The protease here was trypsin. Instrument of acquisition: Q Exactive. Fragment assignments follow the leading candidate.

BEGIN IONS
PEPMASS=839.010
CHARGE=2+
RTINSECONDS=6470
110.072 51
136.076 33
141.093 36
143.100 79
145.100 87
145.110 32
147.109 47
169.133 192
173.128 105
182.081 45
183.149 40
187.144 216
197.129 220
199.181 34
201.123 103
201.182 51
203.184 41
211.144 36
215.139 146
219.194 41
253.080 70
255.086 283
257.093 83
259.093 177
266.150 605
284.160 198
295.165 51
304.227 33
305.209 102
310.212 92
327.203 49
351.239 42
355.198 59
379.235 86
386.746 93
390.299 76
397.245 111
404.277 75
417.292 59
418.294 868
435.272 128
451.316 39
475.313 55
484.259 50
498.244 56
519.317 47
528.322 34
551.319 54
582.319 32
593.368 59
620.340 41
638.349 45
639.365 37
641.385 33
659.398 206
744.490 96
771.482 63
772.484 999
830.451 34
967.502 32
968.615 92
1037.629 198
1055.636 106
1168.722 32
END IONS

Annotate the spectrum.
y1+ +Y (182.081), y2+ +L (295.165), b1+ +[iTRAQ8plex]-L (418.294), b4+ +PSG (659.398), b5+ +L (772.484), b7+ +PV (968.615), b8+ +S (1055.636), b9+ +L (1168.722), b4-H2O+ (641.385), b8-H2O+ (1037.629), a1+ (390.299), a5+ (744.490), internal PVS-H2O (266.150), internal PVS (284.160), internal LPV (310.212), internal PSGL (355.198), internal LPVS (397.245), internal PSGLPV (551.319), imm(Y) (136.076), intact tag (305.209)

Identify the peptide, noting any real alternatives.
{"[iTRAQ8plex]-LPSGLPVSLLTLY": "99%"}

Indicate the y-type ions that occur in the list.
y1 and y2.